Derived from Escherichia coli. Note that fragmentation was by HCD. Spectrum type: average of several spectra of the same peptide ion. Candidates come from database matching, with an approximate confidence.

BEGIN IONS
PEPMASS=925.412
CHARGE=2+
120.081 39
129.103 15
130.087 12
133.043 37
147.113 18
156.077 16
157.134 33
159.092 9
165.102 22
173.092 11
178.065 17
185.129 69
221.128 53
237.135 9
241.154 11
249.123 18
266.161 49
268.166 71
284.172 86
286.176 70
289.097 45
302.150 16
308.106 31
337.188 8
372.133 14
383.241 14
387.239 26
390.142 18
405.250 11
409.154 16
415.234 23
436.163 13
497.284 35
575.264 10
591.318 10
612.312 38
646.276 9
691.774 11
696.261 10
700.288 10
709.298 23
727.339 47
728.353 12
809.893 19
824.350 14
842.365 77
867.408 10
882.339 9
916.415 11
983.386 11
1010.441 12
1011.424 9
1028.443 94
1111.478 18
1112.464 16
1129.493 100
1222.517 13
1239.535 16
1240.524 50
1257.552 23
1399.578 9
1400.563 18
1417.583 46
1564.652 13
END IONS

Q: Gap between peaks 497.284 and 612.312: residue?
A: Observed difference: 115.028. Matching residue: aspartate (D). Residue mass: 115.027.

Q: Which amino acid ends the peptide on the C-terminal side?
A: K = lysine.

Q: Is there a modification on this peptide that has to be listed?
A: Yes. To report: carbamidomethylation on C5.

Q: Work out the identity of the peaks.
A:
| m/z | ion |
|---|---|
| 147.113 | y1 +K |
| 284.172 | y2 +H |
| 383.241 | y3 +V |
| 497.284 | y4 +N |
| 612.312 | y5 +D |
| 727.339 | y6 +D |
| 842.365 | y7 +D |
| 1028.443 | y8 +W |
| 1129.493 | y9 +T |
| 1257.552 | y10 +Q |
| 1417.583 | y11 +C(cam) |
| 709.298 | y11++ |
| 1564.652 | y12 +F |
| 185.129 | b2 +LA |
| 286.176 | b3 +T |
| 129.103 | y1-H2O |
| 130.087 | y1-NH3 |
| 266.161 | y2-H2O |
| 824.350 | y7-H2O |
| 1010.441 | y8-H2O |
| 1011.424 | y8-NH3 |
| 1111.478 | y9-H2O |
| 1112.464 | y9-NH3 |
| 1239.535 | y10-H2O |
| 1240.524 | y10-NH3 |
| 1399.578 | y11-H2O |
| 1400.563 | y11-NH3 |
| 700.288 | y11-H2O++ |
| 268.166 | b3-H2O |
| 415.234 | b4-H2O |
| 575.264 | b5-H2O |
| 157.134 | a2 |
| 916.415 | p-H2O++ |
| 173.092 | int AT |
| 221.128 | int TF-CO |
| 237.135 | int VH |
| 249.123 | int TF |
| 289.097 | int C(cam)Q |
| 308.106 | int FC(cam) |
| 372.133 | int C(cam)QT-H2O |
| 390.142 | int C(cam)QT |
| 409.154 | int TFC(cam) |
| 436.163 | int FC(cam)Q |
| 120.081 | imm(F) |
| 133.043 | imm(C(cam)) |
| 159.092 | imm(W) |
| 728.353 | y6 isotope |

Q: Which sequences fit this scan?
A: LATFC(cam)QTWDDDNVHK
Confidence in the match: secure, 99%

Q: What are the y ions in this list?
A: y1, y2, y3, y4, y5, y6, y7, y8, y9, y10, y11 and y12.

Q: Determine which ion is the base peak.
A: What appears at m/z 1129.493 is y9, namely the last 9 residues (TWDDDNVHK), charge 1+.

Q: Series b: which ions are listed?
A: b2 and b3.